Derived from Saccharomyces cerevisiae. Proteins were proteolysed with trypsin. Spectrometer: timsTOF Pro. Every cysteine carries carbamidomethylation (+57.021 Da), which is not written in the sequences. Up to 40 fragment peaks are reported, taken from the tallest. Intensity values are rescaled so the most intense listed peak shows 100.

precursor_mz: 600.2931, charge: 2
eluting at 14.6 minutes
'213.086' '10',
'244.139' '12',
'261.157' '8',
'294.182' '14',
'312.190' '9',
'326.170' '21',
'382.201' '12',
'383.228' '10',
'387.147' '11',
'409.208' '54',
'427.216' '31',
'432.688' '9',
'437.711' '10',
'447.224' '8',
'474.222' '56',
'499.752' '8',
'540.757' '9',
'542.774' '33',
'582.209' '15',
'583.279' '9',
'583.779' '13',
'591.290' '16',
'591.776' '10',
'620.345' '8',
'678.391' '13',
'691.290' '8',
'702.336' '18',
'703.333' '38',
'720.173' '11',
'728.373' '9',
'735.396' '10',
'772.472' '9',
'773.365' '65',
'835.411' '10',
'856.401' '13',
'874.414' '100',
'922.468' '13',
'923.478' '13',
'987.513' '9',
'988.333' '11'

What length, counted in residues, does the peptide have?
It contains 11 residues.

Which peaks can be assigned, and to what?
874.414 y8
773.365 y7
474.222 y4
409.208 b4-H2O
542.774 y10++
427.216 b4
326.170 b3
702.336 y6
591.290 precursor-H2O++
294.182 int(PLT-H2O)
856.401 y8-H2O
213.086 b2
383.228 int(PLTA)
591.776 precursor-NH3++
437.711 y8++
987.513 y9
312.190 int(PLT)

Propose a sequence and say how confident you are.
DPLTADLPDDK
Probability correct: 99%

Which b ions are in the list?
b2, b3 and b4.

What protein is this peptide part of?
Phenylalanine--tRNA ligase alpha subunit (FRS2, P15625), residues 284 to 294.